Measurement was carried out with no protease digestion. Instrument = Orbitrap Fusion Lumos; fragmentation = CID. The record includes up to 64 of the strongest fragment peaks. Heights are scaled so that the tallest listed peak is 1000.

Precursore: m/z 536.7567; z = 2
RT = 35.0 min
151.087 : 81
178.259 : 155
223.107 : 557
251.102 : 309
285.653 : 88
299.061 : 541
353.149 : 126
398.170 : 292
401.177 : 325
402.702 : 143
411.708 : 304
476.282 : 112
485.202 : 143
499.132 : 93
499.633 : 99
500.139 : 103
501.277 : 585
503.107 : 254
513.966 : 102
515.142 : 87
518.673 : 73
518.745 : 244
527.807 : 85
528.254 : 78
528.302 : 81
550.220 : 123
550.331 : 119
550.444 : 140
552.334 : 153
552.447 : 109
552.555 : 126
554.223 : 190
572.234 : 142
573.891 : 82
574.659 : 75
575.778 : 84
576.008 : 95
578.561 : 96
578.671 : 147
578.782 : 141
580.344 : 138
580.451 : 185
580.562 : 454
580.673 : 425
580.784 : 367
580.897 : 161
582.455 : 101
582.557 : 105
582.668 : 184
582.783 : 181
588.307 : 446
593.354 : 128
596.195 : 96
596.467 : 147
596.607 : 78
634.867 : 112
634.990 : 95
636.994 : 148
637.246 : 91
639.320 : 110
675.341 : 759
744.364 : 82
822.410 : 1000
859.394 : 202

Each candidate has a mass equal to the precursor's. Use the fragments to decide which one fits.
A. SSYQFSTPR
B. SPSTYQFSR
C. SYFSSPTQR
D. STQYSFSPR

SYFSSPTQR, choice C. b and y ions matched: 0 for A, 0 for B, 9 for C and 0 for D.

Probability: 99%
Peaks accounted for:
a2: 223.11
b2: 251.10
y5-H2O(2+): 285.65
b3: 398.17
y7-H2O(2+): 402.70
y7(2+): 411.71
b4: 485.20
y4: 501.28
b5-H2O: 554.22
b5: 572.23
y5: 588.31
y6: 675.34
y7: 822.41